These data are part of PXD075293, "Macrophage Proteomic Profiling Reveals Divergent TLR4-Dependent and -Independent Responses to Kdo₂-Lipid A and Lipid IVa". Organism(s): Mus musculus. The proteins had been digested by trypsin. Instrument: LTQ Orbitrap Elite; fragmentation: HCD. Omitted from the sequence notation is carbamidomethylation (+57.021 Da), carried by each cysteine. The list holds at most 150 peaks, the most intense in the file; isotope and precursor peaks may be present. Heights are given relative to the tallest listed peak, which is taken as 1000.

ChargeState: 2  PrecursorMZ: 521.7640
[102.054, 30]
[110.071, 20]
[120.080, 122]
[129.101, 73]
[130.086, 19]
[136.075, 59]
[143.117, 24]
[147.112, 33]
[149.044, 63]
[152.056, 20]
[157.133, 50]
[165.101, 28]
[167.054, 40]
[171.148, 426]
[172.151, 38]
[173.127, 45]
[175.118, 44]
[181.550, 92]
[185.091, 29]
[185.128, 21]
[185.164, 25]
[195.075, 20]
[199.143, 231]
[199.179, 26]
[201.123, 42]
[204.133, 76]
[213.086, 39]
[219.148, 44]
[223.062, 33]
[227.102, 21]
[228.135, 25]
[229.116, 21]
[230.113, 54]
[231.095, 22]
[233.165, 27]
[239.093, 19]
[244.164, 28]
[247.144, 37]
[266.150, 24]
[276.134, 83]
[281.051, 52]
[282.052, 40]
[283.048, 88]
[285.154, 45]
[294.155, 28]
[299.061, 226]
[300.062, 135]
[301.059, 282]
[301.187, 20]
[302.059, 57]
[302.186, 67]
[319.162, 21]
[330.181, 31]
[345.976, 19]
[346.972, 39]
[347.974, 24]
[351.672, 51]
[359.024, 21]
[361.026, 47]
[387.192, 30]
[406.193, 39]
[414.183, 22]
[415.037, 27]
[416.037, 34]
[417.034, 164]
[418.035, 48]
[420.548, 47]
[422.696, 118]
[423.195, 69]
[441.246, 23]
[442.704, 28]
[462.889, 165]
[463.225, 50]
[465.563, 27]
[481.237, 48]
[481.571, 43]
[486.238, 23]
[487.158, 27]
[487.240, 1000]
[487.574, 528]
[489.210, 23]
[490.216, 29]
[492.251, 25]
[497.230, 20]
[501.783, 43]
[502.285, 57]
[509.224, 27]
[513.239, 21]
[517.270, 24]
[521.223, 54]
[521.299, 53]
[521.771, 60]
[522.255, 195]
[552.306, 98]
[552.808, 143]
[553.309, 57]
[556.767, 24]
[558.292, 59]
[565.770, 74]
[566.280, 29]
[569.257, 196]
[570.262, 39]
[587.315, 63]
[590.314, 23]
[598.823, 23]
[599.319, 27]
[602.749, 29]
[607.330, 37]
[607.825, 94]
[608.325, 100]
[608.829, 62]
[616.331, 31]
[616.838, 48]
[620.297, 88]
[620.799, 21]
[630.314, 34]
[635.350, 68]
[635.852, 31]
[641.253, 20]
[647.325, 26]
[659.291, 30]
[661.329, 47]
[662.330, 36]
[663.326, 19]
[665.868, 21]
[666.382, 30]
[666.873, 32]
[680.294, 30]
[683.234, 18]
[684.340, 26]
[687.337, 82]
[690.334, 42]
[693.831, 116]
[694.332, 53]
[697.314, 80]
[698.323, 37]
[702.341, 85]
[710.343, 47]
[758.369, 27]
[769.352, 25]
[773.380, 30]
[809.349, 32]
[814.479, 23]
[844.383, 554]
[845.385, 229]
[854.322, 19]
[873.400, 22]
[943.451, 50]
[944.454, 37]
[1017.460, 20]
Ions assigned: 147.112 y1 +K | 204.133 y2 +G | 319.162 y3 +D | 406.193 y4 +S | 569.257 y5 +Y | 697.314 y6 +Q | 844.383 y7 +F | 422.696 y7++ | 943.451 y8 +V | 199.143 b2 +VV | 129.101 y1-H2O | 130.086 y1-NH3 | 680.294 y6-NH3 | 414.183 y7-NH3++ | 463.225 y8-H2O++ | 171.148 a2 | 120.080 immonium F | 136.075 immonium Y | 172.151 a2 13C | 423.195 y7++ 13C | 570.262 y5 13C | 698.323 y6 13C | 845.385 y7 13C | 944.454 y8 13C
Proposed sequence: VVFQYSDGK
Chance of being right: 99%
Alternative assignments: none in contention
Modified residues: none | Elemental formula: C48H71N11O15 | Monoisotopic mass: 1041.5131 Da | Error: +0.3 ppm | Explained intensity: 26% | Bonds covered: 8 of 8 | Protein match: DNA damage-binding protein 1 (Ddb1, Q3U1J4) | Position in protein: 849-857 | Neutral mass: 1041.513 Da | Specificity: one end was not made by the enzyme | Stretches of unproven order: none